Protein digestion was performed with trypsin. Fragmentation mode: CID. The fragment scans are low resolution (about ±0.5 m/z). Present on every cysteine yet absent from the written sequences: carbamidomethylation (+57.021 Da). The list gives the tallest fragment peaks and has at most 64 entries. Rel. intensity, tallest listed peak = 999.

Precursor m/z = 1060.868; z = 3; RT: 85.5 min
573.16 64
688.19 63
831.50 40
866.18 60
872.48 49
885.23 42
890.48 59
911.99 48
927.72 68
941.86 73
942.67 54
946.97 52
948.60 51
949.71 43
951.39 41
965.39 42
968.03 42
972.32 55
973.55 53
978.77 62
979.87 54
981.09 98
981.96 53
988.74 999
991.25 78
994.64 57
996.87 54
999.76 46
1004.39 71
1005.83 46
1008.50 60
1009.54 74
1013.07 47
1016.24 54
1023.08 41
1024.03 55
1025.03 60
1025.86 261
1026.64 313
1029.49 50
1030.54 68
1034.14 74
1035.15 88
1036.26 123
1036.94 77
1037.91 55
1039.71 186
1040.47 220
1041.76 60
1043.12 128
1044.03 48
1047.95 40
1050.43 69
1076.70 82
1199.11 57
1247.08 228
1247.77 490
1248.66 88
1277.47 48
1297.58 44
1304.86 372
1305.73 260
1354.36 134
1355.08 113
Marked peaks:
* 872.48 = y9
* 1076.70 = y22++
* 1247.08 = y25++ +PED
* 1304.86 = y26++ +D
* 1354.36 = y27++ +V
* 573.16 = b5
* 688.19 = b6 +D
* 1029.49 = b9 +PED
Leading candidate: GTEWVDPEDPTVIAEN[+0.9840]ELLGAAAAIEAAAKK
P(correct): 0.60
Also possible: other (confidence 0.40)